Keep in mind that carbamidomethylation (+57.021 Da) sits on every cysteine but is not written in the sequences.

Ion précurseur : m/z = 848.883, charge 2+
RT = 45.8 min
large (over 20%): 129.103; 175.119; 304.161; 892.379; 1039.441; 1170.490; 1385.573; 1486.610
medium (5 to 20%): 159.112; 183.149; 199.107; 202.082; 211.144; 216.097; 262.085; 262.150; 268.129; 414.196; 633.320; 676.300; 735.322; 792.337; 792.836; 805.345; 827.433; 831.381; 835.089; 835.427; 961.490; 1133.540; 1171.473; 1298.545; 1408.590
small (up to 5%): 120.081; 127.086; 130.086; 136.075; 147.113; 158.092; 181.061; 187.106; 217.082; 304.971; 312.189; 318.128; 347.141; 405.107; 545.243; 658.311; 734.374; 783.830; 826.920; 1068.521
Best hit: IPTSQMFSEGNGGESR
How sure: confident, 99%
Matched intensity: 53%; Bond coverage: 11 of 15; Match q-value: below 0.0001; Taxon: Dreissena polymorpha; Residues whose order the peaks leave open: G10-E14
Identified fragments:
y1	175.12
y2	262.15
y7	676.30
y8	805.35
y9	892.38
y10	1039.44
y11	1170.49
y12	1298.55
y13	1385.57
y14	1486.61
y15++	792.34
b2	211.14
b3	312.19
b6	658.31
y1-NH3	158.09
y15-NH3++	783.83
a2	183.15
int. PT	199.11
int. SQ	216.10
int. SE	217.08
int. PTSQ	414.20
imm(F)	120.08

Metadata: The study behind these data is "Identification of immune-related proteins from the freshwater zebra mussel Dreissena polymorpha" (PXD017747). Sample source (organism): Dreissena polymorpha. Protease used: trypsin. MS/MS acquired on Q Exactive HF.